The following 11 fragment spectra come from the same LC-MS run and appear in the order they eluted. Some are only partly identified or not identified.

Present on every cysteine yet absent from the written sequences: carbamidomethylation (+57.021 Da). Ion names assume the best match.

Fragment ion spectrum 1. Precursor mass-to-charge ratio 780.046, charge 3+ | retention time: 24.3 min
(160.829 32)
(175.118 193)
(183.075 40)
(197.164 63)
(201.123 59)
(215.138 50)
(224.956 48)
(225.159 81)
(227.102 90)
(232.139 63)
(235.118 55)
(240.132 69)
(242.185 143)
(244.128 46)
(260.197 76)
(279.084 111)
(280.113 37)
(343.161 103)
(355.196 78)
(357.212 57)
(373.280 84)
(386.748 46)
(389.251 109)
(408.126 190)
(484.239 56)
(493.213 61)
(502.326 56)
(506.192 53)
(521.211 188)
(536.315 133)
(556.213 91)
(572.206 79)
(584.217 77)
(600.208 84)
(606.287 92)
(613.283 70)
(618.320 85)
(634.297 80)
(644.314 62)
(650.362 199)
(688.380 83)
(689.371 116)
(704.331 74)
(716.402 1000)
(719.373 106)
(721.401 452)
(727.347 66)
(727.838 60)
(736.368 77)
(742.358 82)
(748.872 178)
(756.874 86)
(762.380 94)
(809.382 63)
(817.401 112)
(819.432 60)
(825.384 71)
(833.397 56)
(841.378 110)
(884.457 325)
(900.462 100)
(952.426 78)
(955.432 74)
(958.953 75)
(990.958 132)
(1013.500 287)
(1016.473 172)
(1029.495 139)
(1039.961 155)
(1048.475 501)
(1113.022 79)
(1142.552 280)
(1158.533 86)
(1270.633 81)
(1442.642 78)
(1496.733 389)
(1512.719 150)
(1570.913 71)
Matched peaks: 175.118 = y1 +R, 389.251 = y3 +TI, 536.315 = y4 +F, 650.362 = y5 +N, 721.401 = y6 +A, 884.457 = y7 +Y, 1013.500 = y8 +E, 1142.552 = y9 +E, 1270.633 = y10 +K, 1496.733 = y12 +PE, 748.872 = y12++, 817.401 = y13++ +H, 955.432 = y15++ +M[Oxidation]E, 990.958 = y16++ +A, 1048.475 = y17++ +D, 242.185 = b2 +LK, 357.212 = b3 +D, 704.331 = b6 +AM[Oxidation]E, 841.378 = b7 +H, 727.347 = b12++, 958.953 = y16-CH4SO++, 1039.961 = y17-NH3++, 225.159 = b2-NH3, 1016.473 = b17-H2O++, 215.138 = internal-TI, 227.102 = internal-PE, 235.118 = internal-HP, 244.128 = internal-KD, 355.196 = internal-PEK, 484.239 = internal-PEKE, 613.283 = internal-PEKEE
Candidate: LKDAM[Oxidation]EHPEKEEYANFTIR via the M+1 peak, 98%
Elemental formula: C102H157N27O34S | Monoisotopic mass: 2336.1107 Da

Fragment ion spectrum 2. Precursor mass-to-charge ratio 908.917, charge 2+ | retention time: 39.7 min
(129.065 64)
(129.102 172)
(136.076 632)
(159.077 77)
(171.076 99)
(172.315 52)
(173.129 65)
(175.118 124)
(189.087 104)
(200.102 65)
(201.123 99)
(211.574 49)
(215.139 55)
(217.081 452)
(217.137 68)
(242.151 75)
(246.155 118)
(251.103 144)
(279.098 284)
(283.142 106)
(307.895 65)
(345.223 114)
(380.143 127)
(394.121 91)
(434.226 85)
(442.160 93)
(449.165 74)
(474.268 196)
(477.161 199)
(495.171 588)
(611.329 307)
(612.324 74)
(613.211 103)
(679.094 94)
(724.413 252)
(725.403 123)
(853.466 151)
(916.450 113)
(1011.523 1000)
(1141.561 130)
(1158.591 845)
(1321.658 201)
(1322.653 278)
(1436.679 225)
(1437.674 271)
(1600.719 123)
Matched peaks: 175.118 = y1 +R, 246.155 = y2 +A, 345.223 = y3 +V, 474.268 = y4 +E, 611.329 = y5 +H, 724.413 = y6 +L, 853.466 = y7 +E, 1011.523 = y9 +TG, 1158.591 = y10 +F, 1321.658 = y11 +Y, 1436.679 = y12 +D, 217.081 = b2 +TD, 380.143 = b3 +Y, 495.171 = b4 +D, 1141.561 = y10-NH3, 477.161 = b4-H2O, 189.087 = a2, 159.077 = internal-TG, 251.103 = internal-DY-CO, 279.098 = internal-DY, 394.121 = internal-DYD, 442.160 = internal-YDY, 136.076 = imm. Y, 1322.653 = y11 iso1, 1437.674 = y12 iso1
Candidate: TDYDYFTGELHEVAR via the M+1 peak, 99%
Elemental formula: C81H114N20O28 | Monoisotopic mass: 1814.8111 Da

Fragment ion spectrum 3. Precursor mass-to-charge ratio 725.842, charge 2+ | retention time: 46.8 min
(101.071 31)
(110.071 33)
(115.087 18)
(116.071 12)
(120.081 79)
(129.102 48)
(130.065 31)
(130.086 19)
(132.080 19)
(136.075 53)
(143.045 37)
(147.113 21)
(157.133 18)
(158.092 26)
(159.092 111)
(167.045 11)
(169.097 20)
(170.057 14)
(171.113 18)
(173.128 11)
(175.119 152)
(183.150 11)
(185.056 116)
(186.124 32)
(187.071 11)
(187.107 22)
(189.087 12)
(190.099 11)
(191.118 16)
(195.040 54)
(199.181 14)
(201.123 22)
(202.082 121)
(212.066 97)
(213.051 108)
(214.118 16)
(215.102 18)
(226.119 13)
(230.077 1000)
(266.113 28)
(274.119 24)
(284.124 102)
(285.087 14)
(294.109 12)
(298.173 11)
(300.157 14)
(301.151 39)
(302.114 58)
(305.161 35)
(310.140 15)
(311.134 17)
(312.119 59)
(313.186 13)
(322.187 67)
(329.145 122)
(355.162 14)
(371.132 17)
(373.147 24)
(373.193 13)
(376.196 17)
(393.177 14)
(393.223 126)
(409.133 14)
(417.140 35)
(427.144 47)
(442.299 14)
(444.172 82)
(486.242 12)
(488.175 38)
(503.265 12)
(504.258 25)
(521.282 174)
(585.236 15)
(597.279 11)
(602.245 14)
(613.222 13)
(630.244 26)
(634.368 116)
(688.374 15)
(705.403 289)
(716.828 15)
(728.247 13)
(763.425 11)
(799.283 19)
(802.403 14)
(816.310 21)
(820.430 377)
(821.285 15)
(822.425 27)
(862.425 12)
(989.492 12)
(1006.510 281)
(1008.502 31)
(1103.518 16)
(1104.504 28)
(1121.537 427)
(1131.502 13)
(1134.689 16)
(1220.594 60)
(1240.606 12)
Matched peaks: 175.119 = y1 +R, 322.187 = y2 +F, 393.223 = y3 +A, 521.282 = y4 +Q, 634.368 = y5 +I, 705.403 = y6 +A, 820.430 = y7 +D, 1006.510 = y8 +W, 1121.537 = y9 +D, 1220.594 = y10 +V, 230.077 = b2 +DN, 329.145 = b3 +V, 444.172 = b4 +D, 630.244 = b5 +W, 816.310 = b7 +DA, 158.092 = y1-NH3, 305.161 = y2-NH3, 376.196 = y3-NH3, 504.258 = y4-NH3, 688.374 = y6-NH3, 989.492 = y8-NH3, 1103.518 = y9-H2O, 1104.504 = y9-NH3, 212.066 = b2-H2O, 213.051 = b2-NH3, 311.134 = b3-H2O, 312.119 = b3-NH3, 427.144 = b4-NH3, 613.222 = b5-NH3, 728.247 = b6-NH3, 799.283 = b7-NH3, 202.082 = a2, 301.151 = a3, 716.828 = prec-NH3++, 186.124 = internal-NV-CO, 187.071 = internal-DA, 187.107 = internal-VD-CO, 214.118 = internal-NV, 215.102 = internal-VD, 274.119 = internal-DW-CO, 300.157 = internal-DAI, 302.114 = internal-DW, 313.186 = internal-AIQ, 373.147 = internal-WDA, 417.140 = internal-DWD, 488.175 = internal-DWDA, 101.071 = imm. Q, 120.081 = imm. F, 159.092 = imm. W
Candidate: DNVDWDAIQAFR via the M+1 peak, 99%
Elemental formula: C64H92N18O21 | Monoisotopic mass: 1448.6684 Da

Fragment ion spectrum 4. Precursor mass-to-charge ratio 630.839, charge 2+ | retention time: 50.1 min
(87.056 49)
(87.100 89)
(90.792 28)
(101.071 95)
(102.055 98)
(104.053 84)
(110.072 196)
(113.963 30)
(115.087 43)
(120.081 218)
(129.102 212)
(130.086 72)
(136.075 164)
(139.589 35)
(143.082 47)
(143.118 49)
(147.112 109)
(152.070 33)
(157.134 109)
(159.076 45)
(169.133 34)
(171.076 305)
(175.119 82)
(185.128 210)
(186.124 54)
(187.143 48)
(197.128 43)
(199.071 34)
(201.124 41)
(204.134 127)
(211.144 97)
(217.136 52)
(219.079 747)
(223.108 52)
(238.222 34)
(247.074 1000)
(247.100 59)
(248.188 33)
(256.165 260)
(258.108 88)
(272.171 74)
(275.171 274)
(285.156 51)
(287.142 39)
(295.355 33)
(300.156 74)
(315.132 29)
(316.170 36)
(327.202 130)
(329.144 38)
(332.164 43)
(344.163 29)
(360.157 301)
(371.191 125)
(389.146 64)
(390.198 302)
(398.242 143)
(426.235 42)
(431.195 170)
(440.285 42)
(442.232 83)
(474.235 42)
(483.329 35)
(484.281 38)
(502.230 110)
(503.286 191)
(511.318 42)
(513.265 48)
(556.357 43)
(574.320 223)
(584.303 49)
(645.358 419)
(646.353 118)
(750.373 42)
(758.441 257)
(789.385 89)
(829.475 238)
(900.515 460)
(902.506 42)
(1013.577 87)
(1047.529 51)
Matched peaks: 147.112 = y1 +K, 204.134 = y2 +G, 275.171 = y3 +A, 390.198 = y4 +D, 503.286 = y5 +I, 574.320 = y6 +A, 645.358 = y7 +A, 758.441 = y8 +L, 829.475 = y9 +A, 900.515 = y10 +A, 247.074 = b2 +DM, 360.157 = b3 +I, 431.195 = b4 +A, 502.230 = b5 +A, 129.102 = y1-H2O, 130.086 = y1-NH3, 186.124 = y2-H2O, 219.079 = a2, 332.164 = a3, 474.235 = a5, 115.087 = internal-AA-CO, 143.082 = internal-AA, 157.134 = internal-IA-CO, 185.128 = internal-IA, 256.165 = internal-IAA, 300.156 = internal-AID, 316.170 = internal-MIA, 327.202 = internal-AALA, 371.191 = internal-AAID, 104.053 = imm. M
Candidate: DMIAALAAIDAGK via the M+1 peak, 99%
Elemental formula: C54H94N14O18S | Monoisotopic mass: 1258.6591 Da

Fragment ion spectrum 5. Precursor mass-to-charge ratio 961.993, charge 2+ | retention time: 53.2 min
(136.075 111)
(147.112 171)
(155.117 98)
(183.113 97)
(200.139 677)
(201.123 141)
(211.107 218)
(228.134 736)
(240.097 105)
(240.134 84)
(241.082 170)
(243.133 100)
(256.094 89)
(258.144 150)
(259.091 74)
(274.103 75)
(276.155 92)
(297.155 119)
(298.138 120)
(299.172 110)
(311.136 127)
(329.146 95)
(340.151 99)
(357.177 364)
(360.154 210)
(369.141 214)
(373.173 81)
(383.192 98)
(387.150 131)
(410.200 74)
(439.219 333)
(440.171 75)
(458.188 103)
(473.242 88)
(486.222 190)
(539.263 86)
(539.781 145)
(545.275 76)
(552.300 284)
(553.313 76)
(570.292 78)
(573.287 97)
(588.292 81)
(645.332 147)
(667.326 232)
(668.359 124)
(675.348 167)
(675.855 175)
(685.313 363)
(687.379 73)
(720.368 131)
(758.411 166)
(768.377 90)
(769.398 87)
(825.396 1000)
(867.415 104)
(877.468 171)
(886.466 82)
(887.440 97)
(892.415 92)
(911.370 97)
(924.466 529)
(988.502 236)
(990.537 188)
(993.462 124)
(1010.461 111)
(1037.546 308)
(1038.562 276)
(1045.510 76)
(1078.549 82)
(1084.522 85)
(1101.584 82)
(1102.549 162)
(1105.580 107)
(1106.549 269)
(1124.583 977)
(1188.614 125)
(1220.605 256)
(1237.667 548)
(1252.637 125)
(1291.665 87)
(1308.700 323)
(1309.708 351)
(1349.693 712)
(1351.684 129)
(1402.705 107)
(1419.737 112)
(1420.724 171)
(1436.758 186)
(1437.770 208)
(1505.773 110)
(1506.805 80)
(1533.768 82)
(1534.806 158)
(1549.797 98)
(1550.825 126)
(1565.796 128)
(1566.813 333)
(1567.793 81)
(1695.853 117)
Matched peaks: 147.112 = y1 +K, 276.155 = y2 +E, 439.219 = y3 +Y, 552.300 = y4 +I, 667.326 = y5 +D, 768.377 = y6 +T, 825.396 = y7 +G, 924.466 = y8 +V, 1037.546 = y9 +L, 1124.583 = y10 +S, 1237.667 = y11 +I, 1308.700 = y12 +A, 1436.758 = y13 +Q, 1565.796 = y14 +E, 228.134 = b2 +NL, 357.177 = b3 +E, 486.222 = b4 +E, 685.313 = b6 +QA, 258.144 = y2-H2O, 1291.665 = y12-NH3, 1419.737 = y13-NH3, 211.107 = b2-NH3, 340.151 = b3-NH3, 867.415 = b8-H2O, 200.139 = a2, 183.113 = internal-IS-H2O, 201.123 = internal-IS, 241.082 = internal-EE-H2O, 243.133 = internal-LE, 256.094 = internal-GTD-H2O, 259.091 = internal-EE, 274.103 = internal-GTD, 311.136 = internal-EQA-H2O, 329.146 = internal-EQA, 369.141 = internal-EEQ-H2O, 373.173 = internal-VGTD, 387.150 = internal-EEQ, 458.188 = internal-EEQA, 136.075 = imm. Y, 1309.708 = y12 iso1, 1437.770 = y13 iso1
Candidate: NLEEQAISLVGTDIYEK via the M+1 peak, 99%
Elemental formula: C84H136N20O31 | Monoisotopic mass: 1920.9680 Da

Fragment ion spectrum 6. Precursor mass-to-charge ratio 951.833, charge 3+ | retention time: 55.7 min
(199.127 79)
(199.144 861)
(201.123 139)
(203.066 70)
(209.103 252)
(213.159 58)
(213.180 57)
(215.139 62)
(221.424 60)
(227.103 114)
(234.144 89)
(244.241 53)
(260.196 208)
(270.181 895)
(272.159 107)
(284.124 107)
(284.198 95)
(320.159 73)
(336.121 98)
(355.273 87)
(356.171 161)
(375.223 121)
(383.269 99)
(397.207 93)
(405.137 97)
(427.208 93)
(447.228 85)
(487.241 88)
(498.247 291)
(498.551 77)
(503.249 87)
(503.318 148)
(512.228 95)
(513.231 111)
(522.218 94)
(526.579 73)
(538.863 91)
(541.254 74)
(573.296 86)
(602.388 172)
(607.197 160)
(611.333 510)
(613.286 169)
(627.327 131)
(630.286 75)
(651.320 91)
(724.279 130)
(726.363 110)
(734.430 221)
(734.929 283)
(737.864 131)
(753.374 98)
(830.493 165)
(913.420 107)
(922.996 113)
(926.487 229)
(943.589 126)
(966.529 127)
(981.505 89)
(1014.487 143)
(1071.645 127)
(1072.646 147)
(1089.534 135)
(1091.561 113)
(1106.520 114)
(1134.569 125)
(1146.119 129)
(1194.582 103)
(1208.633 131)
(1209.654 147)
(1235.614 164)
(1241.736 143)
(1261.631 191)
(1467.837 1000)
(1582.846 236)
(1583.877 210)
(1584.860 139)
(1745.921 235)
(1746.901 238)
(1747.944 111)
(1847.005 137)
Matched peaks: 260.196 = y2 +IK, 375.223 = y3 +D, 503.318 = y4 +K, 602.388 = y5 +V, 830.493 = y7 +DI, 943.589 = y8 +L, 1071.645 = y9 +Q, 1241.736 = y11 +GI, 1467.837 = y13 +PE, 734.430 = y13++, 1582.846 = y14 +D, 1745.921 = y15 +Y, 922.996 = y16++ +V, 199.144 = b2 +VV, 270.181 = b3 +A, 383.269 = b4 +L, 1106.520 = b11, 355.273 = a4, 272.159 = internal-ALS, 284.124 = internal-PEG, 284.198 = internal-VAL, 320.159 = internal-GYV, 336.121 = internal-N[Deamidated]GY, 397.207 = internal-PEGI, 734.929 = y13++ iso1, 1072.646 = y9 iso1
Candidate: VVALSDSN[Deamidated]GYVYDPEGIQLDIVKDIK via the M+2 peak, 50%; VVALSDSNGYVYDPEGIQLDIVKDIK via the M+3 peak, 40%
The extra dalton could be deamidation or an isotope peak.

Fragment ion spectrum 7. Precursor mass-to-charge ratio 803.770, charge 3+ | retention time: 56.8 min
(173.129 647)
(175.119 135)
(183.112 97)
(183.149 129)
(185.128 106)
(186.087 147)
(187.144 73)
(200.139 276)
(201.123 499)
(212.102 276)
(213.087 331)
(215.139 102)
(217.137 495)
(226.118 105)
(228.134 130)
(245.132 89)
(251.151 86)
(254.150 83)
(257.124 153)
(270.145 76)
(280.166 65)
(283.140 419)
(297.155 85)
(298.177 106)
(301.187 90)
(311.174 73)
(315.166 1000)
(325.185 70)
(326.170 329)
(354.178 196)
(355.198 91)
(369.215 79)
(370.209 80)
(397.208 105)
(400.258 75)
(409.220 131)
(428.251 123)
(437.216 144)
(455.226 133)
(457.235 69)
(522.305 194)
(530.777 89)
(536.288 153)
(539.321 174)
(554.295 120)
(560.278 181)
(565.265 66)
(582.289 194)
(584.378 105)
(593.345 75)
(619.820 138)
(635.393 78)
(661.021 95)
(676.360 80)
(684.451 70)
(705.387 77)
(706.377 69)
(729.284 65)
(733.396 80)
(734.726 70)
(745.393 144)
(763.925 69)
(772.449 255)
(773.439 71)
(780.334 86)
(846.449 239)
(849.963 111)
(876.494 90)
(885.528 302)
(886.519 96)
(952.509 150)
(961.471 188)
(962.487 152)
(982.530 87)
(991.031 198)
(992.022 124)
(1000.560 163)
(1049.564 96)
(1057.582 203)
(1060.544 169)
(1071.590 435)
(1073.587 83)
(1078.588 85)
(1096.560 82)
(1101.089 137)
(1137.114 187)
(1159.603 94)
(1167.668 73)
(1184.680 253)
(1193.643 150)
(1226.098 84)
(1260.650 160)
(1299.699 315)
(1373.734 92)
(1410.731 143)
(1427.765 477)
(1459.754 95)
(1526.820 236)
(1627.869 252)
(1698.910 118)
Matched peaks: 175.119 = y1 +R, 409.220 = y3 +AY, 522.305 = y4 +L, 635.393 = y5 +L, 772.449 = y6 +H, 885.528 = y7 +I, 1000.560 = y8 +D, 1071.590 = y9 +A, 1184.680 = y10 +I, 1299.699 = y11 +D, 1427.765 = y12 +Q, 1526.820 = y13 +V, 763.925 = y13++, 1627.869 = y14 +T, 1698.910 = y15 +A, 849.963 = y15++, 991.031 = y18++ +PNA, 201.123 = b2 +TV, 315.166 = b3 +N, 428.251 = b4 +L, 1167.668 = y10-NH3, 1410.731 = y12-NH3, 705.387 = y12-H2O++, 183.112 = b2-H2O, 297.155 = b3-H2O, 992.022 = b19-NH3++, 173.129 = a2, 400.258 = a4, 185.128 = internal-IA, 186.087 = internal-NA, 200.139 = internal-NL-CO, 212.102 = internal-PN, 228.134 = internal-NL, 251.151 = internal-IH, 257.124 = internal-NAA, 283.140 = internal-PNA, 325.185 = internal-NLP, 354.178 = internal-PNAA, 437.216 = internal-ADIH, 455.226 = internal-PNAAT, 554.295 = internal-PNAATV
Candidate: TVNLPNAATVQDIADIHLLAYR via the M+1 peak, 99%
Elemental formula: C107H174N30O33 | Monoisotopic mass: 2407.2860 Da

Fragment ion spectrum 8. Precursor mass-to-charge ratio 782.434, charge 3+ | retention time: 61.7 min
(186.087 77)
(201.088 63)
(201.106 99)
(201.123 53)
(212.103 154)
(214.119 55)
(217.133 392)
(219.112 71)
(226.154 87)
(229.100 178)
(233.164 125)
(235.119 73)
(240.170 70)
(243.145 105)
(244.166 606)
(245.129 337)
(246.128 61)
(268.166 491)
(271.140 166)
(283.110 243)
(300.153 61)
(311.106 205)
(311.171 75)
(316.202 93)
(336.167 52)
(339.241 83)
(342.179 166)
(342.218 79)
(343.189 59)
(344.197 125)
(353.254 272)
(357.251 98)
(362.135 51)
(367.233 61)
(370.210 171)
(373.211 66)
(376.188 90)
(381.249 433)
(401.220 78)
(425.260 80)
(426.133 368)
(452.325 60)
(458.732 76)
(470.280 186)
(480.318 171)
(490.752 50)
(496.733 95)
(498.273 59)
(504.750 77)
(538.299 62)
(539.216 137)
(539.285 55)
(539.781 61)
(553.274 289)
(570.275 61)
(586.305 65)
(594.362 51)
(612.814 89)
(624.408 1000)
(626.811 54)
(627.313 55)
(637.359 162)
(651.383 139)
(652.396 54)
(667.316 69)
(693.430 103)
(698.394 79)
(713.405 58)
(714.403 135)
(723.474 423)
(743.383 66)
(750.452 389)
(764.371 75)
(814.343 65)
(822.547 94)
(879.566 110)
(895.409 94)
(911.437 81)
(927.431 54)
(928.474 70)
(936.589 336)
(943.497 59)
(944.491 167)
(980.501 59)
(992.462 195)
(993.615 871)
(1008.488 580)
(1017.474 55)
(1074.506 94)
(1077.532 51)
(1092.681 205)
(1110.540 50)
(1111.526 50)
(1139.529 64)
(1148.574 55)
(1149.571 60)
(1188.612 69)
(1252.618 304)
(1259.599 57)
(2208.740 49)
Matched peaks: 244.166 = y2 +PK, 357.251 = y3 +I, 624.408 = y6 +PGL, 723.474 = y7 +V, 822.547 = y8 +V, 879.566 = y9 +G, 936.589 = y10 +G, 993.615 = y11 +G, 1092.681 = y12 +V, 311.106 = b2 +M[Oxidation]Y, 426.133 = b3 +D, 539.216 = b4 +L, 667.316 = b5 +K, 764.371 = b6 +P, 895.409 = b7 +M, 1008.488 = b8 +L, 504.750 = b8++, 553.274 = b9++ +P, 1252.618 = b10 +F, 626.811 = b10++, 226.154 = y2-H2O, 339.241 = y3-H2O, 452.325 = y4-H2O, 362.135 = b3-CH4SO, 944.491 = b8-CH4SO, 1188.612 = b10-CH4SO, 283.110 = a2, 980.501 = a8, 201.106 = internal-PM-CO, 214.119 = internal-VGG, 217.133 = internal-PF-CO, 229.100 = internal-PM, 245.129 = internal-PF, 268.166 = internal-PGL, 271.140 = internal-VGGG, 344.197 = internal-PFV, 367.233 = internal-VPGL, 381.249 = internal-PGLI, 401.220 = internal-PFVG, 470.280 = internal-LKPM, 586.305 = internal-PMLPF, 627.313 = b10++ iso1
Candidate: M[Oxidation]YDLKPMLPFVGGGVVPGLIPK via the M+1 peak, 99%
Elemental formula: C111H178N24O27S2 | Monoisotopic mass: 2343.2735 Da

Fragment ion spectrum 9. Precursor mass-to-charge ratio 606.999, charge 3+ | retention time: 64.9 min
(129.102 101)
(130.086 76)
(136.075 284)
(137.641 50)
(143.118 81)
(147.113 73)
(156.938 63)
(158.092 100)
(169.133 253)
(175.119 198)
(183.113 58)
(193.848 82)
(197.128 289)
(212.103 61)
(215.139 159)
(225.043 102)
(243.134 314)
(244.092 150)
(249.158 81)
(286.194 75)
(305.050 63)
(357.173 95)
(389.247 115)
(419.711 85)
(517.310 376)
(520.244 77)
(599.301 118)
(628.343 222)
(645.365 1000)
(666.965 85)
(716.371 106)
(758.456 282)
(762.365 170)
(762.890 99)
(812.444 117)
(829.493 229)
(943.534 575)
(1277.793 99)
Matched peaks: 175.119 = y1 +R, 389.247 = y3 +TL, 517.310 = y4 +Q, 645.365 = y5 +Q, 758.456 = y6 +L, 829.493 = y7 +A, 943.534 = y8 +N, 243.134 = b2 +LE, 599.301 = b5 +LDQ, 762.365 = b6 +Y, 158.092 = y1-NH3, 628.343 = y5-NH3, 215.139 = a2, 244.092 = internal-DQ, 136.075 = imm. Y
Candidate: LELDQYINALQQTLR via the M+1 peak, 99%
Elemental formula: C80H132N22O26 | Monoisotopic mass: 1816.9683 Da

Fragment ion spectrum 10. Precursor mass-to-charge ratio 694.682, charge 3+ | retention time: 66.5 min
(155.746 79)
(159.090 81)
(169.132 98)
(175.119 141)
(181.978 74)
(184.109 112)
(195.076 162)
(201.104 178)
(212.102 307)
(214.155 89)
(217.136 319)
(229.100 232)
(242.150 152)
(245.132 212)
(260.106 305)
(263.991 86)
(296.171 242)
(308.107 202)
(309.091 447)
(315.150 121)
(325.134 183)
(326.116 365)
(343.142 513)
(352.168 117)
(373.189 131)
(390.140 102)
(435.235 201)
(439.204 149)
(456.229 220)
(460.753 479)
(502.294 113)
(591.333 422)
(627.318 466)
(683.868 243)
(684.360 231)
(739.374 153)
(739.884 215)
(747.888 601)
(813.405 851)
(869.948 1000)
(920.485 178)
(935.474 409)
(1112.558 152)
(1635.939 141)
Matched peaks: 175.119 = y1 +R, 435.235 = y3 +PY, 591.333 = y4 +R, 296.171 = y4++, 920.485 = y7 +ITD, 460.753 = y7++, 627.318 = y10++ +FAD, 683.868 = y11++ +I, 747.888 = y12++ +Q, 813.405 = y13++ +M, 869.948 = y14++ +L, 935.474 = y15++ +M, 212.102 = b2 +NP, 343.142 = b3 +M, 456.229 = b4 +L, 739.374 = y12-NH3++, 195.076 = b2-NH3, 325.134 = b3-H2O, 326.116 = b3-NH3, 439.204 = b4-NH3, 184.109 = a2, 315.150 = a3, 201.104 = internal-PM-CO, 214.155 = internal-QI-CO, 217.136 = internal-ML-CO, 229.100 = internal-PM, 242.150 = internal-QI, 245.132 = internal-ML, 260.106 = internal-MQ, 373.189 = internal-LMQ
Candidate: NPMLMQIFADITDRPYR via the M+1 peak, 99%
Elemental formula: C92H145N25O26S2 | Monoisotopic mass: 2080.0234 Da

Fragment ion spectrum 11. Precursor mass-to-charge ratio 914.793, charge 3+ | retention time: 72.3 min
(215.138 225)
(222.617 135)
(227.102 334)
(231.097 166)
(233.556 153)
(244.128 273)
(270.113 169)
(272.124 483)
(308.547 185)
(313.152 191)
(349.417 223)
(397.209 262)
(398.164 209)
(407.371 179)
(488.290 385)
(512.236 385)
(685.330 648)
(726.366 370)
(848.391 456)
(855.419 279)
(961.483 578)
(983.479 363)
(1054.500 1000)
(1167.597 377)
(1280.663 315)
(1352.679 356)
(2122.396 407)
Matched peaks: 397.209 = y3 +SYK, 512.236 = y4 +D, 726.366 = y6 +TI, 855.419 = y7 +E, 983.479 = y8 +Q, 1054.500 = y9 +A, 1167.597 = y10 +L, 1280.663 = y11 +L, 685.330 = b6, 848.391 = b7 +Y, 961.483 = b8 +I, 215.138 = internal-IT, 231.097 = internal-TE
Candidate: EHYAAIYITEQAALLAQETIDSYK via the M+1 peak, 85%; EHYAAIYITEQ[Deamidated]AALLAQETIDSYK, 5%
The extra dalton could be deamidation or an isotope peak.
Elemental formula: C124H189N29O41 | Monoisotopic mass: 2740.3596 Da

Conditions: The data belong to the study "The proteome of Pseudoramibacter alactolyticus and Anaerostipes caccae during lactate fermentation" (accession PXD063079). Organisms in this study: Anaerostipes caccae and Pseudoramibacter alactolyticus. Proteomics of the chain-elongating bacteria Pseudoramibacter alactolyticus and Anaerostipes caccae grown on lactate with added acetate. For P. alactolyticus, the effect of leaving out acetate on the soluble proteome was also tested by comparing cultures grown on lactate with and without acetate. Experimental condition: material: cells; time: mid-exponential phase. The digestion used trypsin. Tandem mass spectra were obtained on Q Exactive by means of HCD fragmentation.